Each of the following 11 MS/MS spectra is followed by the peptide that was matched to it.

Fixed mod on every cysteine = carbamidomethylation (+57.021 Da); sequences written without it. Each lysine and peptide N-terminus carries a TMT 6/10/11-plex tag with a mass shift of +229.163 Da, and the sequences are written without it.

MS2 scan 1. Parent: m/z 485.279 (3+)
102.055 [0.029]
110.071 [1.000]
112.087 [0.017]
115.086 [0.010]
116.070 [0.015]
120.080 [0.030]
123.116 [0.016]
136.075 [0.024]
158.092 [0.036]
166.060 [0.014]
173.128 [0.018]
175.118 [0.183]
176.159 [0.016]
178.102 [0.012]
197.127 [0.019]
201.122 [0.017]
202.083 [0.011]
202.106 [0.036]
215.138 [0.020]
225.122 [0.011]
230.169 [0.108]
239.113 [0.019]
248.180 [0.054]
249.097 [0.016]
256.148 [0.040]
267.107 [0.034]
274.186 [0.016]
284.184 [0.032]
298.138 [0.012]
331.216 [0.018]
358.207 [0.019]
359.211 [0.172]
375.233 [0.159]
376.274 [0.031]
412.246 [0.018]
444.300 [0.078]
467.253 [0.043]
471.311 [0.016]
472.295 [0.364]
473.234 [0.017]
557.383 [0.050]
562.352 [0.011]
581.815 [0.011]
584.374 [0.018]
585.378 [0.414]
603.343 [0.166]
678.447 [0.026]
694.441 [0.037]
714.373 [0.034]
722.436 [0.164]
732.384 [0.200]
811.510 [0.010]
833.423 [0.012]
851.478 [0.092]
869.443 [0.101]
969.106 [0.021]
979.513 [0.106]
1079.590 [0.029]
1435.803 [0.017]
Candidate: EIIHEIDTVR
Estimated probability: 99%
Alternatives: n/a
Formula: C61[13C]4H109N16[15N]O20 | Bonds covered: 8 of 9 | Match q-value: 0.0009 | Source protein: tryptophan 2,3-dioxygenase (NEMVEDRAFT_v1g157887, A7RFF0) | Stretches of unproven order: I6-D7
Peak assignments:
imm E: 102.06
imm H: 110.07
imm R-NH3: 112.09
y1-NH3: 158.09
TV-CO internal: 173.13
y1: 175.12
TV internal: 201.12
whole tag: 230.17
HE-CO internal: 239.11
HE-H2O internal: 249.10
HE internal: 267.11
y2: 274.19
a1: 331.22
y3-NH3: 358.21
b1: 359.21
y3: 375.23
a2: 444.30
b2: 472.30
y4-NH3: 473.23
a3: 557.38
b8-H2O++: 581.82
b3: 585.38
y5: 603.34
a4: 694.44
y6-H2O: 714.37
b4: 722.44
y6: 732.38
b5: 851.48
y7: 869.44
b7: 1079.59

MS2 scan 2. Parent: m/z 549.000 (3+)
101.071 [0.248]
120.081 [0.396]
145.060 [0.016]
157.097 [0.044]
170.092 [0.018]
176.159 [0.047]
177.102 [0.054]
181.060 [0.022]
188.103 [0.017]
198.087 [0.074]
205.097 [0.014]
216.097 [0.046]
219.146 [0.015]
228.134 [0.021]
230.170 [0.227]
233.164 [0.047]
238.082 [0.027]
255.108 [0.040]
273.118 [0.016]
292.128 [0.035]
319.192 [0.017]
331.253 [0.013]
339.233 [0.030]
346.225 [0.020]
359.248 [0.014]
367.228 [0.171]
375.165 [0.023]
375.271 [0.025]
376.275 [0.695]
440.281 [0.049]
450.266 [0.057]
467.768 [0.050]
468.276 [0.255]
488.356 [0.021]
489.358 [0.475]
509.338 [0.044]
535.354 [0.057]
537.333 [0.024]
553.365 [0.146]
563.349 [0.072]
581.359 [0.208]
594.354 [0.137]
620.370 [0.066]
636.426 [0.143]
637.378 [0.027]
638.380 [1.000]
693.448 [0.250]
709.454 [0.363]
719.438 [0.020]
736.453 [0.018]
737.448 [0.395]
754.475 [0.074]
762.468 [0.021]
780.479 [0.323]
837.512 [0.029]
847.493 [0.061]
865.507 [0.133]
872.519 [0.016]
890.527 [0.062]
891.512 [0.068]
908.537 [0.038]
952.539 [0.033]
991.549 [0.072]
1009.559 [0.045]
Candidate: HTLGVQSGFIK
Estimated probability: 99%
Alternatives: n/a
Formula: C70[13C]8H127N17[15N]2O19 | Bonds covered: 10 of 10 | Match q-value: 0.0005 | Stretches of unproven order: none
Peak assignments:
imm Q: 101.07
imm F: 120.08
SG internal: 145.06
GV internal: 157.10
GF-CO internal: 177.10
QS-CO internal: 188.10
QS-H2O internal: 198.09
GF internal: 205.10
QS internal: 216.10
VQ internal: 228.13
whole tag: 230.17
QSG-H2O internal: 255.11
QSG internal: 273.12
SGF internal: 292.13
a1: 339.23
y1-NH3: 359.25
b1: 367.23
y1: 376.28
a2: 440.28
b2-H2O: 450.27
b7-H2O++: 467.77
b2: 468.28
y2: 489.36
a3: 553.37
b3-H2O: 563.35
b3: 581.36
b4-H2O: 620.37
y3: 636.43
b4: 638.38
y4: 693.45
a5: 709.45
b5-H2O: 719.44
b5: 737.45
y5-H2O: 762.47
y5: 780.48
a6: 837.51
b6-H2O: 847.49
b6: 865.51
y6-H2O: 890.53
y6-NH3: 891.51
y6: 908.54
b7: 952.54
b8-H2O: 991.55
b8: 1009.56

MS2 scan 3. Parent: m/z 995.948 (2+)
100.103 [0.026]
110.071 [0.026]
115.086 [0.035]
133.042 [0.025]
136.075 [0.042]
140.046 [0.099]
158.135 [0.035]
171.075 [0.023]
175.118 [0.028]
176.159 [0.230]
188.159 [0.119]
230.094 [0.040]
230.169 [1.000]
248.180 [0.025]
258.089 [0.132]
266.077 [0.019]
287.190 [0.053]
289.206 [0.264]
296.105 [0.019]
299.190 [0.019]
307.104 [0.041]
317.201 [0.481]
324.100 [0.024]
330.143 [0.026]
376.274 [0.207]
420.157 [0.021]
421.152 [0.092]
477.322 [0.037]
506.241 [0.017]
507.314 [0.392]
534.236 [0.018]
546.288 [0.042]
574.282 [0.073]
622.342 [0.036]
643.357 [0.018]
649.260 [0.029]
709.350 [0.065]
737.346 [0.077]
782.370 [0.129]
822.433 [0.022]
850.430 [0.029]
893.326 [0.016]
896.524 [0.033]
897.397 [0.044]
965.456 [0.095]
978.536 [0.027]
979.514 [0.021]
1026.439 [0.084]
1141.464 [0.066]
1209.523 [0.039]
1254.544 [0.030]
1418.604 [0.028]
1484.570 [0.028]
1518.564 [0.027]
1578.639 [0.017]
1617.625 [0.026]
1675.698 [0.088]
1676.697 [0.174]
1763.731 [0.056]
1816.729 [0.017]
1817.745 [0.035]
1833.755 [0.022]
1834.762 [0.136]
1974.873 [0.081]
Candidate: SPCYIDEDCDMK
Estimated probability: 99%
Alternatives: n/a
Formula: C77[13C]8H133N17[15N]2O29S3 | Bonds covered: 10 of 11 | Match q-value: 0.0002 | Source protein: Aldehyde dehydrogenase domain-containing protein (NEMVEDRAFT_v1g170078, A7SFM8) | Stretches of unproven order: P2-C3
Peak assignments:
imm C(cam): 133.04
imm Y: 136.08
PC-CO internal: 230.09
whole tag: 230.17
PC internal: 258.09
a1: 289.21
CY-CO internal: 296.11
b1: 317.20
CY internal: 324.10
y1: 376.27
PCY internal: 421.15
y2: 507.31
PCYI internal: 534.24
a3: 546.29
b3: 574.28
y3: 622.34
PCYID internal: 649.26
a4: 709.35
b4: 737.35
y4: 782.37
a5: 822.43
b5: 850.43
y5: 897.40
b6: 965.46
y6: 1026.44
y7: 1141.46
b8: 1209.52
y8: 1254.54
b10: 1484.57

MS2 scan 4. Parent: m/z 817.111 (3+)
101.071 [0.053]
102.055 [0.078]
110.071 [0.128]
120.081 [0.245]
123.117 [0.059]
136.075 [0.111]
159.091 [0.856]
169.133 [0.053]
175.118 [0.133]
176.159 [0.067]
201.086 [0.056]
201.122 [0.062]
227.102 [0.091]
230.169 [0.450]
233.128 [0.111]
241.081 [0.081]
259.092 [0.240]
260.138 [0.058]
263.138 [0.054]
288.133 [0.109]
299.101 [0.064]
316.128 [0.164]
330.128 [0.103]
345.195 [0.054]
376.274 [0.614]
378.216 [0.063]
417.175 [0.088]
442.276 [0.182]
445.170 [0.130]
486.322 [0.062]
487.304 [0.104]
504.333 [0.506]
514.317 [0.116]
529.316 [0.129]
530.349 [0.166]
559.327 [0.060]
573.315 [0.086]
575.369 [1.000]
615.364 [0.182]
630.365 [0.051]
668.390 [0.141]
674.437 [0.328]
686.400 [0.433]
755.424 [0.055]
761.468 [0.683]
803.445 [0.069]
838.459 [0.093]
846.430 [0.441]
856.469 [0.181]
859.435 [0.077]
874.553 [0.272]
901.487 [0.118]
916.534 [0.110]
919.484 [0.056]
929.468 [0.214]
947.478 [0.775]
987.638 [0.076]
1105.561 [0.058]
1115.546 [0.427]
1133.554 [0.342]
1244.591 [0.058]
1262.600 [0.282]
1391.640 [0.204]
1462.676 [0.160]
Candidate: GNLTACTWEEALISVAQK
Estimated probability: 99%
Alternatives: n/a
Formula: C102[13C]8H179N25[15N]2O33S | Bonds covered: 15 of 17 | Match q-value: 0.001 | Source protein: NADH-ubiquinone oxidoreductase 75 kDa subunit, mitochondrial (NEMVEDRAFT_v1g226219, A7RI03) | Stretches of unproven order: G1-L3
Peak assignments:
imm Q: 101.07
imm E: 102.06
imm W: 159.09
EA internal: 201.09
IS internal: 201.12
whole tag: 230.17
EE-H2O internal: 241.08
EE internal: 259.09
TW-CO internal: 260.14
TW internal: 288.13
WE internal: 316.13
EEA internal: 330.13
y1: 376.27
TWE internal: 417.18
WEE internal: 445.17
a3: 486.32
y2-NH3: 487.30
y2: 504.33
b3: 514.32
y3: 575.37
b4: 615.36
b5-H2O: 668.39
y4: 674.44
b5: 686.40
y5: 761.47
b6: 846.43
y6: 874.55
a7: 919.48
b7-H2O: 929.47
b7: 947.48
y7: 987.64
a8: 1105.56
b8-H2O: 1115.55
b8: 1133.55
b9-H2O: 1244.59
b9: 1262.60
b10: 1391.64
b11: 1462.68

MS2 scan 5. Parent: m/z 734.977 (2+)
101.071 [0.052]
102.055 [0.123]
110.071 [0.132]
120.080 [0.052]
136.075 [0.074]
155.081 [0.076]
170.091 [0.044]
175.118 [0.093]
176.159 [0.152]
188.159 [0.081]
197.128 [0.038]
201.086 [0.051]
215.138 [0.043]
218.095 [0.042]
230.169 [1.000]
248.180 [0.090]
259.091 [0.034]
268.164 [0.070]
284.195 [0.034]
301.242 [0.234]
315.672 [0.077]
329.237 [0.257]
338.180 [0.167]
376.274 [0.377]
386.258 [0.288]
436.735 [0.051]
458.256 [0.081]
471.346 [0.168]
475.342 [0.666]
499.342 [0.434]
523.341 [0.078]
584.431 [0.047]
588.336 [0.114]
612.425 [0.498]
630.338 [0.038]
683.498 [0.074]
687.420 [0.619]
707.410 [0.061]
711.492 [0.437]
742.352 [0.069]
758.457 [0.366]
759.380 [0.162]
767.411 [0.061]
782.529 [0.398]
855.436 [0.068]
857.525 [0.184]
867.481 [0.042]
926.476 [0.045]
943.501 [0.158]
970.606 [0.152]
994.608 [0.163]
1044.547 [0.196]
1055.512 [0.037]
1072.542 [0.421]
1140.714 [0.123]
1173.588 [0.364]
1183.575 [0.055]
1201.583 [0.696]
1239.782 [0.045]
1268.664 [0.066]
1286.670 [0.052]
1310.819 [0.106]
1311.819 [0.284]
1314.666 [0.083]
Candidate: VGILVAPDVK
Estimated probability: 99%
Alternatives: n/a
Formula: C63[13C]8H123N13[15N]2O17 | Bonds covered: 8 of 9 | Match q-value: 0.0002 | Source protein: VPS35 endosomal protein-sorting factor-like (NEMVEDRAFT_v1g167661, A7S8D2) | Stretches of unproven order: P7-D8
Peak assignments:
whole tag: 230.17
VAP internal: 268.16
GIL internal: 284.20
a1: 301.24
b1: 329.24
y1: 376.27
b2: 386.26
a3: 471.35
y2: 475.34
b3: 499.34
a4: 584.43
b4: 612.43
a5: 683.50
y4: 687.42
b5: 711.49
y5: 758.46
b6: 782.53
y6: 857.53
y7: 970.61
b8: 994.61
y9: 1140.71

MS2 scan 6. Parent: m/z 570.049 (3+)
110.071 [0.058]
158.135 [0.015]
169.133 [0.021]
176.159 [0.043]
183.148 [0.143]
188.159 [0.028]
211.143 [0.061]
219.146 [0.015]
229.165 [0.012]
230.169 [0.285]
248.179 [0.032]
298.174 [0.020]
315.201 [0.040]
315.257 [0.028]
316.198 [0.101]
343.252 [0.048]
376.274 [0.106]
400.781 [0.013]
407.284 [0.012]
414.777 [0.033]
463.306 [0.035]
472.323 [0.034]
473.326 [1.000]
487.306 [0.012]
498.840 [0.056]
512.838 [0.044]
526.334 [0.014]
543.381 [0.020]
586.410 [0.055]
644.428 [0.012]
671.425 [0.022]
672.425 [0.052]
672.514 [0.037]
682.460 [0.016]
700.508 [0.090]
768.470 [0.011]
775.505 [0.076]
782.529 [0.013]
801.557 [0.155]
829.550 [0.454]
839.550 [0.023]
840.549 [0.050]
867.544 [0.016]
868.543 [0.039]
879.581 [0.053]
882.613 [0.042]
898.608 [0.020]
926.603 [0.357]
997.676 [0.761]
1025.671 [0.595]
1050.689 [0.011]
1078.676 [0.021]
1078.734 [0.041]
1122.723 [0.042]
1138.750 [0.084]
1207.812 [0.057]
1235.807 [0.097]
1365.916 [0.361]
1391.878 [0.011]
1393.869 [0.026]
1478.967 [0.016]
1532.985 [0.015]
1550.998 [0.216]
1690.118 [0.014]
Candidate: LKEPVPLPK
Estimated probability: 99%
Alternatives: n/a
Formula: C73[13C]12H145N14[15N]3O18 | Bonds covered: 8 of 8 | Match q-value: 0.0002 | Source protein: FERM domain-containing protein (NEMVEDRAFT_v1g176215, A7T1E3) | Stretches of unproven order: none
Peak assignments:
PL-CO internal: 183.15
PL internal: 211.14
whole tag: 230.17
a1: 315.26
b1: 343.25
y1: 376.27
y2: 473.33
KE internal: 487.31
y3: 586.41
a2: 672.51
b2: 700.51
y5: 782.53
a3: 801.56
b3: 829.55
y6: 879.58
a4: 898.61
b4: 926.60
a5: 997.68
b5: 1025.67
b6: 1122.72
a7: 1207.81
b7: 1235.81

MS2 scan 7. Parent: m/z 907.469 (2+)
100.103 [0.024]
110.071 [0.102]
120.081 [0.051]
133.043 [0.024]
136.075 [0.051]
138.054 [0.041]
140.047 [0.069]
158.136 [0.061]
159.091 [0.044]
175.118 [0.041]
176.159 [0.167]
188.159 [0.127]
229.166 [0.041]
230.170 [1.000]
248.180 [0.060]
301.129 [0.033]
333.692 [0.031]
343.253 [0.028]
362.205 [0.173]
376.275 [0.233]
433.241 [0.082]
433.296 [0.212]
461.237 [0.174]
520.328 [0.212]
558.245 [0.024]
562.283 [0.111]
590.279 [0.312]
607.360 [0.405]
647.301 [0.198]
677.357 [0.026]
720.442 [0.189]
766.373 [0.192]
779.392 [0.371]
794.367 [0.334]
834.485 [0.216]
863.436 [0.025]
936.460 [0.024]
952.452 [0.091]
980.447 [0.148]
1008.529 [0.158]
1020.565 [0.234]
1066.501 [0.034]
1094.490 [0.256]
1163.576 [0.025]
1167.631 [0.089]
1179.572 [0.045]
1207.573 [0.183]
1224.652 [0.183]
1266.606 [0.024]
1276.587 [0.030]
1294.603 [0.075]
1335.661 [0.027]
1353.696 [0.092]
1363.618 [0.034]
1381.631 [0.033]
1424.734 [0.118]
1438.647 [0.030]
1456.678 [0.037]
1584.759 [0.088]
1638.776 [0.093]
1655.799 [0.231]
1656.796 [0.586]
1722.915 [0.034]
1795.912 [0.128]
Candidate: CAEGFWNLSSGK
Estimated probability: 99%
Alternatives: n/a
Formula: C75[13C]8H126N18[15N]2O23S | Bonds covered: 11 of 11 | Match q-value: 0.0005 | Source protein: Laminin subunit beta-1 (NEMVEDRAFT_v1g187372, A7S9X8) | Stretches of unproven order: none
Peak assignments:
imm F: 120.08
imm C(cam): 133.04
imm W: 159.09
whole tag: 230.17
WN internal: 301.13
a1: 362.21
y1: 376.28
a2: 433.24
y2: 433.30
b2: 461.24
y3: 520.33
a3: 562.28
b3: 590.28
y4: 607.36
b4: 647.30
y10++: 677.36
y5: 720.44
a5: 766.37
b5: 794.37
y6: 834.49
a6: 952.45
b6: 980.45
y7: 1020.57
a7: 1066.50
b7: 1094.49
y8: 1167.63
a8: 1179.57
b8: 1207.57
y9: 1224.65
a9: 1266.61
b9-H2O: 1276.59
b9: 1294.60
y10: 1353.70
b10-H2O: 1363.62
b10: 1381.63
y11: 1424.73
b11: 1438.65

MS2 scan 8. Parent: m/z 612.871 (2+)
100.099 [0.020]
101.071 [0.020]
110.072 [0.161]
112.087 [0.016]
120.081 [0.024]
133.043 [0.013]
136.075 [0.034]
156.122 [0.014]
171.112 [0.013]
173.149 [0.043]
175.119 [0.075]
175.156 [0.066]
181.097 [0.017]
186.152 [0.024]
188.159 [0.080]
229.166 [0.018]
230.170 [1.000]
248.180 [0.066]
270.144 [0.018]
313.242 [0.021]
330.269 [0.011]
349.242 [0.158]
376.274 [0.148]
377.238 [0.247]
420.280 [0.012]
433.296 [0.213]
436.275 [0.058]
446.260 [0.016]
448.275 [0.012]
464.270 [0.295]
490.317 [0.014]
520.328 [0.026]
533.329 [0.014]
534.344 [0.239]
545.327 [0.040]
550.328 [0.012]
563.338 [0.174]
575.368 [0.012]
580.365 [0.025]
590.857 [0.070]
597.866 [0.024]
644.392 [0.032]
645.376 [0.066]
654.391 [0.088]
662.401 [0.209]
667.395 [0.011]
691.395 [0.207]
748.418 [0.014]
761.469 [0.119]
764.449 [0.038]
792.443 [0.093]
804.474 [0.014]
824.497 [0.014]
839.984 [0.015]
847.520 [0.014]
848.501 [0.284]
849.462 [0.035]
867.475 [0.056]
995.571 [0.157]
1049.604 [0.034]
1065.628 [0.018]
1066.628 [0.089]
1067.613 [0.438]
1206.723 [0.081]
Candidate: FSVQTGK
Estimated probability: 99%
Alternatives: n/a
Formula: C50[13C]8H95N11[15N]2O15 | Bonds covered: 6 of 6 | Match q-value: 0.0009 | Source protein: Uncharacterized protein (NEMVEDRAFT_v1g248888, A8DV89) | Stretches of unproven order: none
Peak assignments:
imm Q: 101.07
imm F: 120.08
whole tag: 230.17
a1: 349.24
y1: 376.27
b1: 377.24
y2: 433.30
a2: 436.28
b2-H2O: 446.26
b2: 464.27
y3: 534.34
b3-H2O: 545.33
b3: 563.34
y4-H2O: 644.39
y4-NH3: 645.38
y4: 662.40
b4: 691.40
y5: 761.47
a5: 764.45
b5: 792.44
y6: 848.50
b6: 849.46

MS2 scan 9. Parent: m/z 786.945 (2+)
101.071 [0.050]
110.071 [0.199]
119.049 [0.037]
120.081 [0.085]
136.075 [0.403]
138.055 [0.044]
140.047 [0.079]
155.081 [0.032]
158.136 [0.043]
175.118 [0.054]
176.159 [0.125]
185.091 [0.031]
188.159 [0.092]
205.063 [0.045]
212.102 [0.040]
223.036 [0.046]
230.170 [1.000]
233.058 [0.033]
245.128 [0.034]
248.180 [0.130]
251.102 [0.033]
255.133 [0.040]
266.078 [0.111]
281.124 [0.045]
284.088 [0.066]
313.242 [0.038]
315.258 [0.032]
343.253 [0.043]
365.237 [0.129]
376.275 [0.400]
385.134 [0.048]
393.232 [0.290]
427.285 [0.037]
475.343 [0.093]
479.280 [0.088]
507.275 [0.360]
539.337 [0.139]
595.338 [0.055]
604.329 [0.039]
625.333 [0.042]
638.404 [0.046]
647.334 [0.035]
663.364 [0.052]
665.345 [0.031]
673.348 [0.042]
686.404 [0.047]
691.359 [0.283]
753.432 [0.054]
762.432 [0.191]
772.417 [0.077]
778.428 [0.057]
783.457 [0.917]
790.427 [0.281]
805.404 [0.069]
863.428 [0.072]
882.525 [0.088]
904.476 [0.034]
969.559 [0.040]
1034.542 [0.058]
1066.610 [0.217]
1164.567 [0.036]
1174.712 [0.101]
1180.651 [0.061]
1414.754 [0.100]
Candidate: YNPSVPFYK
Estimated probability: 99%
Alternatives: n/a
Formula: C71[13C]8H115N13[15N]2O18 | Bonds covered: 8 of 8 | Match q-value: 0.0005 | Source protein: Dynein axonemal heavy chain 2 (NEMVEDRAFT_v1g173194, A7SQG6) | Stretches of unproven order: none
Peak assignments:
imm F: 120.08
imm Y: 136.08
PS internal: 185.09
NP internal: 212.10
whole tag: 230.17
PF internal: 245.13
a1: 365.24
y1: 376.28
b1: 393.23
a2: 479.28
b2: 507.28
y2: 539.34
b3: 604.33
a4: 663.36
b4-H2O: 673.35
y3: 686.40
b4: 691.36
a5: 762.43
b5-H2O: 772.42
precursor-NH3++: 778.43
y4: 783.46
b5: 790.43
y5: 882.53
y6: 969.56
b7: 1034.54
y7: 1066.61
y8: 1180.65

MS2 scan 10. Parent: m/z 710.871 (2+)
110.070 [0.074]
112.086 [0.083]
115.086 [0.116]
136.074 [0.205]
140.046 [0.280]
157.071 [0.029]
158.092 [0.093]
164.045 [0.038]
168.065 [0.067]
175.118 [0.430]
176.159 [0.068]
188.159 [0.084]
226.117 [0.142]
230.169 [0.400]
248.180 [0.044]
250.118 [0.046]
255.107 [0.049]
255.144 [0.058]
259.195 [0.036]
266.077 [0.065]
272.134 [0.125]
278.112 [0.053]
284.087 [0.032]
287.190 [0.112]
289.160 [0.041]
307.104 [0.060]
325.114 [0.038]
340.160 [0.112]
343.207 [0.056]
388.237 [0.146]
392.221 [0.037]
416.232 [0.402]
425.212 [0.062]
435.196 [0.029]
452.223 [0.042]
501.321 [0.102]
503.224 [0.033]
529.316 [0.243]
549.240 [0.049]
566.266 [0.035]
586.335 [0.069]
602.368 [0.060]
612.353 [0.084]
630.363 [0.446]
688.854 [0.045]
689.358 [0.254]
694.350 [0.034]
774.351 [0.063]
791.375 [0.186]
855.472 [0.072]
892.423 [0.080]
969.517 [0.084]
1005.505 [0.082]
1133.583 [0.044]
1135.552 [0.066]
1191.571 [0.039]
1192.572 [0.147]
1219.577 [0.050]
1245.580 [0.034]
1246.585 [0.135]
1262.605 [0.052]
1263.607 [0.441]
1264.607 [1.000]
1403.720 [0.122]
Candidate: GEITPQNYNR
Estimated probability: 99%
Alternatives: n/a
Formula: C58[13C]4H98N17[15N]O20 | Bonds covered: 8 of 9 | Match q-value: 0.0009 | Source protein: Angiotensin-converting enzyme (NEMVEDRAFT_v1g210990, A7SEG1) | Stretches of unproven order: P5-Q6
Peak assignments:
imm R-NH3: 112.09
imm Y: 136.07
y1-NH3: 158.09
y1: 175.12
PQ internal: 226.12
whole tag: 230.17
NY-CO internal: 250.12
a1: 259.20
y2-NH3: 272.13
NY internal: 278.11
b1: 287.19
y2: 289.16
PQN internal: 340.16
a2: 388.24
b2: 416.23
y3-NH3: 435.20
y3: 452.22
a3: 501.32
PQNY internal: 503.22
b3: 529.32
y4-NH3: 549.24
y4: 566.27
a4: 602.37
b4-H2O: 612.35
b4: 630.36
y6-NH3: 774.35
y6: 791.38
b6: 855.47
y7: 892.42
b7: 969.52
y8: 1005.51

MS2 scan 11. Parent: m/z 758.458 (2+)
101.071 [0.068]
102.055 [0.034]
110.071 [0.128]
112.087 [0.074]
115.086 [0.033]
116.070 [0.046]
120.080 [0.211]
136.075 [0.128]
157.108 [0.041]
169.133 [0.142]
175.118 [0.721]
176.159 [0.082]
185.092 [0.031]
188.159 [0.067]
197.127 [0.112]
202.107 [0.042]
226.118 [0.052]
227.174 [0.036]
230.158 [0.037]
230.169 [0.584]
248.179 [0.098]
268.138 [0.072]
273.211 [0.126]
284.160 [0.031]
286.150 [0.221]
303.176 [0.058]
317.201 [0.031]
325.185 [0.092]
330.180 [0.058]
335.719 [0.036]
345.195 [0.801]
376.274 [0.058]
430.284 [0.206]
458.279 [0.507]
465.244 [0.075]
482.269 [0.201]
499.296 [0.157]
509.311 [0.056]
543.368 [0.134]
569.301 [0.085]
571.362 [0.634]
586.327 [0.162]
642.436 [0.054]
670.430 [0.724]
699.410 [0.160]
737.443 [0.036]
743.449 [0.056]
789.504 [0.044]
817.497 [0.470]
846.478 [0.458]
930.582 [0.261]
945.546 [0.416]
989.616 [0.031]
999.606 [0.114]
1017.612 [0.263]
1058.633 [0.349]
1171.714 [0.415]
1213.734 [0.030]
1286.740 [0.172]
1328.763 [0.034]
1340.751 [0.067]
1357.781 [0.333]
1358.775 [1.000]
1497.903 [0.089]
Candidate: DLLVFLSPVQR
Estimated probability: 99%
Alternatives: n/a
Formula: C68[13C]4H119N16[15N]O18 | Bonds covered: 9 of 10 | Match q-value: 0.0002 | Source protein: Uncharacterized protein (NEMVEDRAFT_v1g207086, A7S5F1) | Stretches of unproven order: P8-V9
Peak assignments:
imm Q: 101.07
imm R-NH3: 112.09
imm F: 120.08
y1-H2O: 157.11
PV-CO internal: 169.13
y1: 175.12
SP internal: 185.09
PV internal: 197.13
LL internal: 227.17
whole tag: 230.17
SPV internal: 284.16
y2-NH3: 286.15
y2: 303.18
a1: 317.20
PVQ internal: 325.19
b1: 345.20
a2: 430.28
b2: 458.28
y4-NH3: 482.27
y4: 499.30
a3: 543.37
y5-NH3: 569.30
b3: 571.36
y5: 586.33
a4: 642.44
b4: 670.43
y6: 699.41
a5: 789.50
b5: 817.50
y7: 846.48
b6: 930.58
y8: 945.55
a7: 989.62
b7-H2O: 999.61
b7: 1017.61
y9: 1058.63
y10: 1171.71
b9: 1213.73

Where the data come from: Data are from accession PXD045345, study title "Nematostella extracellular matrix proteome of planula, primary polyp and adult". Sample origin: Nematostella vectensis. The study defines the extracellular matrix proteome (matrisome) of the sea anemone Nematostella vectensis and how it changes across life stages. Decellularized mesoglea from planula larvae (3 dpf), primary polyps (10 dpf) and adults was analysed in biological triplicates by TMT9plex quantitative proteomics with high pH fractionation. Digested with trypsin. What were the spectra measured on? Q Exactive.